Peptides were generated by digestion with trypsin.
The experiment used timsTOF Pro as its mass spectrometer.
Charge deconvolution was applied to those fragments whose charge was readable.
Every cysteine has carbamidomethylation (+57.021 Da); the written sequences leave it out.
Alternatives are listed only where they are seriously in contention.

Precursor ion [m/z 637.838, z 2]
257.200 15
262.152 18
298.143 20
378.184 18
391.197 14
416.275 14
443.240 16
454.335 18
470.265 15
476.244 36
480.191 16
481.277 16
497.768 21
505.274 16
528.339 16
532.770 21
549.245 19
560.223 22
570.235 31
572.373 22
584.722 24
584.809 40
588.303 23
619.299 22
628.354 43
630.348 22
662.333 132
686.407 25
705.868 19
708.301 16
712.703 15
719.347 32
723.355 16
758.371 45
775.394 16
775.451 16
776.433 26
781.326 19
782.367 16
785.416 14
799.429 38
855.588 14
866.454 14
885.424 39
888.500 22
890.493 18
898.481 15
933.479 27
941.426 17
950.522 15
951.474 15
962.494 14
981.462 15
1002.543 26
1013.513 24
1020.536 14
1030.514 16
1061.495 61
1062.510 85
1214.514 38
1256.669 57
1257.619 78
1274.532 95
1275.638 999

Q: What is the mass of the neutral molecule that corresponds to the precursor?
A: From (m/z − 1.00728) × 2 we get 1273.661 Da.

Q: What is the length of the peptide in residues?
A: Residues: 10.

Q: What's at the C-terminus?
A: Arginine, R.

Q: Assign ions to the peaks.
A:
262.152: y2+ +SR
476.244: y4+ +VD
662.333: y5+ +W
719.347: y6+ +G
933.479: y7+ +K(+86.04)
1062.510: y8+ +E
588.303: y9++ +L
799.429: b6+
1013.513: b8+ +VD

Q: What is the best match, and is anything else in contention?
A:
1. VLEK(+86.04)GWVDSR, probable, 90%

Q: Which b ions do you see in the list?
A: b6 and b8.

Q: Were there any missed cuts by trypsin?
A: No missed sites.